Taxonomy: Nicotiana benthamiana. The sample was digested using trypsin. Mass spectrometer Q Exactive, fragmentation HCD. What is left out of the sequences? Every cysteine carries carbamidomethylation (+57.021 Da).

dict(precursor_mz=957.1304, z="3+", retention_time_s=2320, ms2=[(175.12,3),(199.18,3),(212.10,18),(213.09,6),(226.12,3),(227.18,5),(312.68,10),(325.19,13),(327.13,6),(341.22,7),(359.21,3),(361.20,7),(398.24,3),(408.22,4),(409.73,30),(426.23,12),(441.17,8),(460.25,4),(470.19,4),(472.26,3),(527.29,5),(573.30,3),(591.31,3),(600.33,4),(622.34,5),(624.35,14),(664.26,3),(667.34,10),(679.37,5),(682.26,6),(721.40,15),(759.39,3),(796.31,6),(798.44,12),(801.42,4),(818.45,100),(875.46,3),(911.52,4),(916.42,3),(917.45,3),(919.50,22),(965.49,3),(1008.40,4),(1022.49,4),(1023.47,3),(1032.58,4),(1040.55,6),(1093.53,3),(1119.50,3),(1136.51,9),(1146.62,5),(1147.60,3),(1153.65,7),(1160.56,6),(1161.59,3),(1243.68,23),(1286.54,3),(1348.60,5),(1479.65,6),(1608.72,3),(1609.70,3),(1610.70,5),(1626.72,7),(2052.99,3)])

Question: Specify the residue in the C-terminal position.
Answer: Arginine (R).

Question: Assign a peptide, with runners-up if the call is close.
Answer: IINPNDPEENPDMFPNLTPPPPAPSR
Confidence: almost certain

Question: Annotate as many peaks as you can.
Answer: 175.12 = y1, 199.18 = a2, 212.10 = int(NP), 213.09 = int(DP), 227.18 = b2, 312.68 = y6++, 325.19 = int(INP), 327.13 = int(PND), 341.22 = b3, 359.21 = y3, 361.20 = y7++, 409.73 = y8++, 426.23 = int(PNLT), 441.17 = int(NPND), 460.25 = y9++, 470.19 = int(PEEN), 472.26 = int(FPNL), 527.29 = y5, 622.34 = y12++, 624.35 = y6, 667.34 = b6, 682.26 = int(PNDPEE), 721.40 = y7, 801.42 = y8-NH3, 818.45 = y8, 919.50 = y9, 1022.49 = b9, 1032.58 = y10, 1093.53 = y20-NH3++, 1119.50 = b10-NH3, 1136.51 = b10, 1146.62 = y11, 1243.68 = y12, 1348.60 = b12, 1479.65 = b13, 1608.72 = b14-H2O, 1609.70 = b14-NH3, 1610.70 = b14-NH3 M+1, 1626.72 = b14
Likely co-fragmented peptide: AALSTTDVIELPTPDQLK (2+), giving 600.33 = y5, 798.44 = y7, 911.52 = y8, 1040.55 = y9, 1153.65 = y10